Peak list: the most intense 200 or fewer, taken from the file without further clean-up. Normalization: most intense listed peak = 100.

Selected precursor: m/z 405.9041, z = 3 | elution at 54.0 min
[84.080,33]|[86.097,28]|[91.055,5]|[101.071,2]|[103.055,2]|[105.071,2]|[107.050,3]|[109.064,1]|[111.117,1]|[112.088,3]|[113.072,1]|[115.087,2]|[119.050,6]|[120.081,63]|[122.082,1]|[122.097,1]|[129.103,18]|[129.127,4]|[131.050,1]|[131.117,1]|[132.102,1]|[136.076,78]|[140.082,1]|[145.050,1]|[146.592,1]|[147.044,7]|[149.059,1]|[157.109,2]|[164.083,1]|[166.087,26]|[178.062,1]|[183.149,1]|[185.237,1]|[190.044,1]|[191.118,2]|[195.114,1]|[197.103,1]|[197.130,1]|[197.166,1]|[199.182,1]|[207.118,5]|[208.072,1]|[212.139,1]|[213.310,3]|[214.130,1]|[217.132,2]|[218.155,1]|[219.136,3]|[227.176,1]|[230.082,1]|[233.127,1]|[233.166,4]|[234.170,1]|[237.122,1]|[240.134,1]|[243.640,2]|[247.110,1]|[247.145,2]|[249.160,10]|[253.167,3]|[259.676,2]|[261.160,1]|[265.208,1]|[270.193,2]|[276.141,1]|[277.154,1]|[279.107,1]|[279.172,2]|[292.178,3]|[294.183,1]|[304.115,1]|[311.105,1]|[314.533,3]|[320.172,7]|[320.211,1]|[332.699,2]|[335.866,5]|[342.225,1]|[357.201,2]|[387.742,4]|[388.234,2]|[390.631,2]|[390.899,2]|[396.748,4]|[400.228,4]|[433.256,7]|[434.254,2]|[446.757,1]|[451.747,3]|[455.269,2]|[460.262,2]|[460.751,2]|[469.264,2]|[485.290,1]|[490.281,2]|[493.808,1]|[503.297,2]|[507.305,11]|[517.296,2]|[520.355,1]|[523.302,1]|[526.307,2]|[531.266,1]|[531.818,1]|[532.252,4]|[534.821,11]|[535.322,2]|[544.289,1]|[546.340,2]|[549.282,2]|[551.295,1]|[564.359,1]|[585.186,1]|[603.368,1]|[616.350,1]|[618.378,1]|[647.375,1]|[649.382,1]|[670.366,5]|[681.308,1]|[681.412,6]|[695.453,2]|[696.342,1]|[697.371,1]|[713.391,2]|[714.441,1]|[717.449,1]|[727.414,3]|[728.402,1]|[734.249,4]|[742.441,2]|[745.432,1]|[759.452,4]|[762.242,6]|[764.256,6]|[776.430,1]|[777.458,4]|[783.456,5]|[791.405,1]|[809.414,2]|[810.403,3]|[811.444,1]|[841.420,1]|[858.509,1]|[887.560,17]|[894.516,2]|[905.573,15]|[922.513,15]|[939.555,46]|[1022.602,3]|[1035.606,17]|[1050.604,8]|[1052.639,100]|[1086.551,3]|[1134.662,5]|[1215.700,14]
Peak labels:
166.087,y(1)
294.183,y(2)
507.305,y(4)
670.366,y(5)
783.456,y(6)
939.555,y(7)
1052.639,y(8)
277.154,b(2)
433.256,b(3)
217.132,b(3) 2+
546.340,b(4)
490.281,y(4)-NH3
1035.606,y(8)-NH3
517.296,b(8)-NH3 2+
249.160,a(2)
400.228,prec-NH3 3+
1215.700,prec
214.130,GR internal
270.193,IR internal
342.225,GRK internal
84.080,imm. K-NH3
86.097,imm. L/I
112.088,imm. R-NH3
120.081,imm. F
136.076,imm. Y
Suggested sequence: YIRLYGRKF - fairly confident, 90%
Modifications: none; Elemental formula: C59H90N16O12; Theoretical neutral mass: 1214.6924 Da; Cleavages seen: 7 of 8; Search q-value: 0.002; Protein: Proteasome activator complex subunit 4 (PSME4, Q14997); Location: 82-90; Taxon: Homo sapiens; Residues whose order the peaks leave open: G6-R7

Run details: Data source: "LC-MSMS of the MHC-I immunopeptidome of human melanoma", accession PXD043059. Sampled organism(s): Homo sapiens. Recorded for this sample: extract: MHC class I immunoprecipitated peptides. The workflow contained no protease digestion step. The mass spectrometer was orbitrap.